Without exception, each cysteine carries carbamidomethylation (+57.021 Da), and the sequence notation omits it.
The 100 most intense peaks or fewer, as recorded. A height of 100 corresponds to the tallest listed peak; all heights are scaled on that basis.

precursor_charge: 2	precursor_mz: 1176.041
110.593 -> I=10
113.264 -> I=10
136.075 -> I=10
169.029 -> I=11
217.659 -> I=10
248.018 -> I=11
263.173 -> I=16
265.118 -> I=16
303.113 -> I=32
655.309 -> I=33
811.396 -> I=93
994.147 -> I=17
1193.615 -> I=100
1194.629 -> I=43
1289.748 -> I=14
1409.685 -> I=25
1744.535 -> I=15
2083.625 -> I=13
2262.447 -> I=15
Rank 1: YTADEFSQDTPATIGVEFMTK (prob. 0.90)
Modified residues: none | Formula: C104H155N23O37S | Matched intensity: 65% | Cleavages seen: 5 of 20 | Protein: Small GTP-binding protein Rab11 (Tb08.29H22.590, D6XLG8) | Species: Trypanosoma brucei | Observed mass: 2350.067 Da
Annotated peaks:
- 136.075: Imm-Y
- 265.118: b2
- 655.309: y5
- 811.396: y7
- 1193.615: y11
- 1194.629: y11 isotope
- 1409.685: y13

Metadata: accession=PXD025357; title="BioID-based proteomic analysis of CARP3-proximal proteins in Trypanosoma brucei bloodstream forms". Species: Trypanosoma brucei. Sample conditions: material: cells; time: bloodstream form. The peptides come from proteins digested with trypsin. Acquisition instrument: Q Exactive. Where isotope peaks gave a fragment's charge, it was converted to its singly charged m/z.